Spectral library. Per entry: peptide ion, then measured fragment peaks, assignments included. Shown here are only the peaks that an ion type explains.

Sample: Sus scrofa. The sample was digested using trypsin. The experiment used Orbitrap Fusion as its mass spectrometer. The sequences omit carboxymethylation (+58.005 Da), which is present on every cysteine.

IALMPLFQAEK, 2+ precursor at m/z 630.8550
120.081 (15)(Imm-F) 129.102 (10)(y1-H2O+)
147.112 (13)(y1+) 157.133 (142)(a2+)
183.149 (17)(int PL-CO) 185.128 (301)(b2+)
211.144 (19)(int PL) 217.137 (63)(int LM-CO)
245.132 (26)(int LM) 276.133 (13)(int FQ)
298.213 (367)(b3+) 316.169 (28)(int ALM)
347.191 (19)(y3+) 358.214 (16)(int PLF)
401.258 (19)(a4+) 416.733 (177)(y7++)
429.252 (22)(b4+) 475.251 (31)(y4+)
482.254 (34)(y8++) 486.271 (37)(int PLFQ)
557.310 (38)(int PLFQA) 622.321 (90)(y5+)
686.350 (50)(int PLFQAE) 735.404 (29)(y6+)
814.449 (16)(y7-H2O+) 832.456 (1000)(y7+)
963.496 (201)(y8+) 1076.579 (132)(y9+)
1147.615 (57)(y10+)
Est. probability: 99%

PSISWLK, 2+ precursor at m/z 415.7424
129.102 (342)(y1-H2O+) 130.086 (358)(y1-NH3+)
147.113 (479)(y1+) 157.097 (451)(a2+)
159.092 (322)(Imm-W) 167.081 (113)(b2-H2O+)
185.092 (397)(b2+) 242.186 (58)(y2-H2O+)
260.197 (370)(y2+) 270.147 (57)(int SIS-H2O)
280.165 (122)(b3-H2O+) 288.156 (71)(int SIS)
298.177 (109)(b3+) 367.198 (95)(b4-H2O+)
369.194 (157)(int ISW-H2O) 385.209 (116)(b4+)
387.202 (118)(int ISW) 446.277 (190)(y3+)
474.238 (72)(int SISW) 533.310 (461)(y4+)
553.275 (95)(b5-H2O+) 646.392 (352)(y5+)
715.409 (55)(y6-H2O+) 733.426 (1000)(y6+)
Est. probability: 90%

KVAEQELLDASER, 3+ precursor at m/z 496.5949
159.076 (28)(int AS) 175.119 (78)(y1+)
187.071 (13)(int DA) 201.087 (11)(int AE)
201.123 (17)(int LD-CO) 228.171 (17)(b2+)
229.118 (43)(int LD) 240.098 (16)(int EQ-H2O)
258.109 (36)(int EQ) 278.659 (23)(b5++)
287.136 (12)(y2-NH3+) 299.208 (35)(b3+)
304.162 (23)(y2+) 329.146 (20)(int AEQ)
343.180 (45)(b6++) 345.675 (16)(y6++)
369.140 (14)(int EQE-H2O) 371.193 (11)(int QEL)
374.168 (22)(y3-NH3+) 387.151 (12)(int EQE)
391.194 (168)(y3+) 410.241 (24)(b4-H2O+)
428.251 (46)(b4+) 444.221 (15)(y4-H2O+)
445.208 (11)(y4-NH3+) 458.189 (54)(int AEQE)
462.232 (447)(y4+) 538.298 (17)(b5-H2O+)
539.284 (42)(b5-NH3+) 556.310 (105)(b5+)
559.249 (39)(y5-H2O+) 560.237 (34)(y5-NH3+)
577.258 (1000)(y5+) 657.358 (49)(a6+)
667.341 (47)(b6-H2O+) 668.330 (61)(b6-NH3+)
672.333 (37)(y6-H2O+) 685.352 (621)(b6+)
690.342 (583)(y6+) 770.441 (59)(a7+)
780.425 (42)(b7-H2O+) 781.413 (56)(b7-NH3+)
798.436 (368)(b7+) 803.425 (96)(y7+)
911.517 (23)(b8+) 932.470 (22)(y8+)
1026.542 (20)(b9+)
Est. probability: 99%

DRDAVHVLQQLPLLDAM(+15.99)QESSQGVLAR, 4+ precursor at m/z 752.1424
175.118 (75)(y1+) 246.156 (132)(y2+)
258.108 (52)(int QE) 276.101 (50)(int M(+15.99)Q)
347.668 (60)(b6++) 359.241 (229)(y3+)
397.203 (72)(b7++) 439.256 (161)(int PLLD)
515.331 (236)(y5+) 517.773 (82)(b9++)
528.778 (58)(y10-H2O++) 557.270 (57)(b5+)
581.804 (350)(b10++) 611.301 (50)(y11++)
638.345 (562)(b11++) 643.390 (105)(y6+)
686.872 (51)(b12++) 694.326 (61)(b6+)
730.417 (230)(y7+) 743.413 (360)(b13++)
793.398 (82)(b7+) 799.956 (168)(b14++)
817.451 (1000)(y8+) 857.467 (308)(b15++)
857.971 (390)(b15++ iso1) 892.990 (246)(b16++)
906.480 (60)(b8+) 946.496 (328)(y9+)
966.509 (117)(b17++) 967.008 (162)(b17++ iso1)
1057.535 (98)(y10-NH3+) 1074.556 (263)(y10+)
1162.588 (49)(b10+) 1221.596 (52)(y11+)
Est. probability: 99%

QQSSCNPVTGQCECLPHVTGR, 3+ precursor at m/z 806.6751
175.120 (121)(y1+) 232.141 (90)(y2+)
239.115 (105)(b2-H2O+) 240.099 (129)(b2-NH3+)
257.127 (106)(b2+) 327.131 (130)(b3-NH3+)
333.190 (394)(y3+) 414.167 (102)(b4-NH3+)
432.261 (160)(y4+) 569.326 (137)(y5+)
575.185 (88)(b5-NH3+) 615.766 (87)(y10++)
616.272 (104)(y10++ iso1) 666.373 (1000)(y6+)
688.239 (347)(b6-H2O+) 706.253 (100)(b6+)
708.314 (247)(y12++) 758.832 (559)(y13++)
779.455 (136)(y7+) 800.680 (310)(precursor-H2O+++)
808.357 (100)(y14++) 848.383 (108)(y15-NH3++)
856.895 (780)(y15++) 857.398 (930)(y15++ iso1)
884.366 (177)(b8-H2O+) 913.918 (126)(y16++)
940.478 (222)(y8+) 985.401 (133)(b9-H2O+)
1069.521 (199)(y9+) 1230.540 (319)(y10+)
1415.611 (200)(y12+) 1416.616 (223)(y12+ iso1)
1516.657 (335)(y13+)
Est. probability: 99%

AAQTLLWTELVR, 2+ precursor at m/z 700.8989
143.080 (64)(b2+) 175.118 (99)(y1+)
187.143 (21)(int TL-CO) 197.128 (19)(int TL-H2O)
200.102 (36)(int AQ) 212.102 (53)(int QT-H2O)
215.137 (33)(int TL) 230.112 (49)(int QT)
271.139 (111)(b3+) 274.187 (55)(y2+)
283.139 (40)(int AQT-H2O) 301.149 (22)(int AQT)
325.185 (20)(int QTL-H2O) 328.221 (19)(int TLL)
343.198 (20)(int QTL) 354.176 (150)(b4-H2O+)
372.187 (129)(b4+) 387.271 (61)(y3+)
457.277 (65)(a5+) 467.261 (204)(b5-H2O+)
485.271 (112)(b5+) 516.314 (102)(y4+)
580.345 (61)(b6-H2O+) 598.353 (55)(b6+)
617.362 (364)(y5+) 620.856 (99)(y10-H2O++)
621.358 (108)(y10-H2O++ iso1) 691.893 (21)(precursor-H2O++)
784.435 (20)(b7+) 785.435 (40)(y6-H2O+)
786.421 (20)(y6-NH3+) 803.441 (919)(y6+)
898.510 (21)(y7-H2O+) 916.525 (1000)(y7+)
1029.609 (293)(y8+) 1112.648 (18)(y9-H2O+)
1130.657 (349)(y9+) 1241.696 (28)(y10-NH3+)
1258.724 (21)(y10+)
Est. probability: 99%